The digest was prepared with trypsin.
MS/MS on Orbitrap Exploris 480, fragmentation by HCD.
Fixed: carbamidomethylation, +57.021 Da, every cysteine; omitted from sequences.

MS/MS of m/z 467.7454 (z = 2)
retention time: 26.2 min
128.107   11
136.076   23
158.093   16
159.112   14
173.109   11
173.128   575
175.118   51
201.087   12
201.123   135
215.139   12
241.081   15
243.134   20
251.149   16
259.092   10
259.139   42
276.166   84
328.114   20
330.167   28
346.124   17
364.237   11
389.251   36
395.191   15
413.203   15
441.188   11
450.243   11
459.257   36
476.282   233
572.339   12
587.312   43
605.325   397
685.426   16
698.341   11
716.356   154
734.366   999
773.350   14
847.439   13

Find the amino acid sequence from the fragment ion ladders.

A neutral mass of 933.476 Da follows from the precursor at m/z 467.7454 with charge 2+.

Stepping through the y ions from the C-terminus, beginning from water plus a proton (19.018):
y1 175.118: +156.100 = R
y2 276.166: +101.048 = T
y3 389.251: +113.085 = L/I
y4 476.282: +87.031 = S
y5 605.325: +129.043 = E
y6 734.366: +129.041 = E
Last y -> MH+ (whole peptide): 200.12 = a gap that could be L/I + S, or T + V

b ladder, starting at 1.007 for a proton, read from the N-terminus:
b2 201.123: +200.116 = a gap that could be L/I + S, or T + V
b3 330.167: +129.044 = E

These singly charged ions give only part of the sequence: [gap 200.116]EESLTR. Leu and Ile weigh the same, so both are written L.

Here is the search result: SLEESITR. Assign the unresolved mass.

The gap of 200.116 is SL, calculated 200.116.
Peptide mass: 933.477 Da (calculated).

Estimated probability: 99%
Labelled peaks: 158.093 (y1-NH3), 173.128 (a2), 175.118 (y1), 201.123 (b2), 215.139 (int(IT)), 241.081 (int(EE-H2O)), 243.134 (int(LE)), 259.092 (int(EE)), 259.139 (y2-NH3), 276.166 (y2), 328.114 (int(EES-H2O)), 330.167 (b3), 346.124 (int(EES)), 389.251 (y3), 459.257 (y4-NH3), 476.282 (y4), 587.312 (y5-H2O), 605.325 (y5), 716.356 (y6-H2O), 734.366 (y6)